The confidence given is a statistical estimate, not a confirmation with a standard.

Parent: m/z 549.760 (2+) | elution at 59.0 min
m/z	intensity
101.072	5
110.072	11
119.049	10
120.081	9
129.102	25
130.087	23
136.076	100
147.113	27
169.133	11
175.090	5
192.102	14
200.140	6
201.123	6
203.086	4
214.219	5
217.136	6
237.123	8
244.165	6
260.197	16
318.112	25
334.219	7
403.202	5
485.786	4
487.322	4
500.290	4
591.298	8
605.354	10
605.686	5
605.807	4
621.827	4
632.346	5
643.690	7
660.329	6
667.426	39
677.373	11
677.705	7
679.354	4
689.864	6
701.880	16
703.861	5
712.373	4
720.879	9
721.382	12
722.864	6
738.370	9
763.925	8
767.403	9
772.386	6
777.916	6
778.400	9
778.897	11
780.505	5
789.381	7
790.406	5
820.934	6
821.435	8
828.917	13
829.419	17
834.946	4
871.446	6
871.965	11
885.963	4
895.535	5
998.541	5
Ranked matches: {"M(ox)NVFDTDLK": "90%"}
PTMs: oxidation on M1
Molecular formula: C47H75N11O17S
Share of listed intensity explained: 18%
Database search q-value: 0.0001
Protein: Sarcoplasmic/endoplasmic reticulum calcium ATPase 3 (Atp2a3, Q64518)
Protein positions: 452-460
Species: Mus musculus
Measured neutral mass: 1097.505 Da
Residues whose order the peaks leave open: M1-V3, D5-D7
Ion assignments:
101.072	5	unknown
110.072	11	unknown
119.049	10	unknown
120.081	9	imm(F)
129.102	25	y1-H2O
130.087	23	y1-NH3
136.076	100	unknown
147.113	27	y1
169.133	11	unknown
175.090	5	unknown
192.102	14	unknown
200.140	6	unknown
201.123	6	unknown
203.086	4	unknown
214.219	5	unknown
217.136	6	unknown
237.123	8	unknown
244.165	6	unknown
260.197	16	y2
318.112	25	unknown
334.219	7	unknown
403.202	5	unknown
485.786	4	unknown
487.322	4	unknown
500.290	4	unknown
591.298	8	y5
605.354	10	unknown
605.686	5	unknown
605.807	4	unknown
621.827	4	unknown
632.346	5	unknown
643.690	7	unknown
660.329	6	unknown
667.426	39	unknown
677.373	11	unknown
677.705	7	unknown
679.354	4	unknown
689.864	6	unknown
701.880	16	unknown
703.861	5	unknown
712.373	4	unknown
720.879	9	unknown
721.382	12	unknown
722.864	6	unknown
738.370	9	y6
763.925	8	unknown
767.403	9	unknown
772.386	6	unknown
777.916	6	unknown
778.400	9	unknown
778.897	11	unknown
780.505	5	unknown
789.381	7	unknown
790.406	5	unknown
820.934	6	unknown
821.435	8	unknown
828.917	13	unknown
829.419	17	unknown
834.946	4	unknown
871.446	6	unknown
871.965	11	unknown
885.963	4	unknown
895.535	5	unknown
998.541	5	unknown

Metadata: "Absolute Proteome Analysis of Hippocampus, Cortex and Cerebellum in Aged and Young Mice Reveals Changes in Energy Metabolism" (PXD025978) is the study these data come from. Species: Mus musculus. Sample conditions: strain: C57BL/10J; extract: SDS lysate, MED FASP LysC and trypsin digest. Proteins were digested with trypsin. Acquired on Q Exactive HF with HCD.